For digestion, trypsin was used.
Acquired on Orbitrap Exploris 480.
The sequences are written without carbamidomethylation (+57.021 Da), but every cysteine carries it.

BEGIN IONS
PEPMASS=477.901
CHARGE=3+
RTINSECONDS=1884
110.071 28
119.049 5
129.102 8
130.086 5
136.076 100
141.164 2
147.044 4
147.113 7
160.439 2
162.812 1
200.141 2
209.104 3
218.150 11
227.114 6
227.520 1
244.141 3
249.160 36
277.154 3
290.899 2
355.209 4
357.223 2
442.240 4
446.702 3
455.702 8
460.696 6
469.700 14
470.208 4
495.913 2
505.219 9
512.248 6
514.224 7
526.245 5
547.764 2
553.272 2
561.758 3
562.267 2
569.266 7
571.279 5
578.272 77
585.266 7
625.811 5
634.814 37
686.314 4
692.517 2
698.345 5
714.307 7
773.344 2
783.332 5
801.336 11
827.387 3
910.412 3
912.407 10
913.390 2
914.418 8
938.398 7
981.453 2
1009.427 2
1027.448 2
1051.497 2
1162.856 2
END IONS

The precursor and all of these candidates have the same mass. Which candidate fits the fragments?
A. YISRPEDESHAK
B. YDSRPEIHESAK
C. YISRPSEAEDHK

Pick A, YISRPEDESHAK.

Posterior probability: 99%
Matched peaks: 147.113 = y1 | 218.150 = y2 | 355.209 = y3 | 442.240 = y4 | 571.279 = y5 | 686.314 = y6 | 912.407 = y8 | 578.272 = y10++ | 634.814 = y11++ | 277.154 = b2 | 129.102 = y1-H2O | 130.086 = y1-NH3 | 200.141 = y2-H2O | 553.272 = y5-H2O | 526.245 = y9-NH3++ | 569.266 = y10-H2O++ | 625.811 = y11-H2O++ | 249.160 = a2 | 209.104 = internal-HA | 244.141 = internal-SR | 357.223 = internal-ISR | 110.071 = imm(H) | 136.076 = imm(Y)